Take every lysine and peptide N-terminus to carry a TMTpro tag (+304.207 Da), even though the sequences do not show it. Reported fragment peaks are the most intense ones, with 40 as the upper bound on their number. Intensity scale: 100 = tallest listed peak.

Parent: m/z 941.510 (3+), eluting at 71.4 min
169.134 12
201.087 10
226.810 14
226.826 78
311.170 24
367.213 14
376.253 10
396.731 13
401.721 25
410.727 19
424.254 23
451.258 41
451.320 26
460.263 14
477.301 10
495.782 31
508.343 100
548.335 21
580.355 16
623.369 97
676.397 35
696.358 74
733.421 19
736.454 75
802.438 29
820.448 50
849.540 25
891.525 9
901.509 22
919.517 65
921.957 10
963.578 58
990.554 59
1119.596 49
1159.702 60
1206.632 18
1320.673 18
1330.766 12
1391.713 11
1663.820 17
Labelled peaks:
- 451.320: y1 +K
- 508.343: y2 +G
- 623.369: y3 +D
- 736.454: y4 +L
- 849.540: y5 +L
- 963.578: y6 +N
- 1159.702: y8 +PV
- 580.355: y8²⁺
- 1330.766: y10 +GN
- 376.253: b1 +A
- 477.301: b2 +T
- 548.335: b3 +A
- 676.397: b4 +Q
- 733.421: b5 +G
- 820.448: b6 +S
- 919.517: b7 +V
- 990.554: b8 +A
- 1119.596: b9 +E
- 1206.632: b10 +S
- 1320.673: b11 +N
- 1391.713: b12 +A
- 1663.820: b15 +TGN
- 802.438: b6-H2O
- 901.509: b7-H2O
- 891.525: a7
- 201.087: AE internal
- 311.170: NPV internal
- 424.254: PVNL internal
Call: ATAQGSVAESNATGNPVNLLDGK - almost certain, 99%
PTMs: only the fixed ones; Molecular formula: C107[13C]14H202N30[15N]4O42; Calculated monoisotopic mass: 2821.5067 Da; Intensity explained: 74%; Neutral mass: 2821.508 Da; Termini: one end was not made by the enzyme

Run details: Enzymatic digestion was performed using trypsin. Spectra were acquired on Orbitrap Fusion Lumos.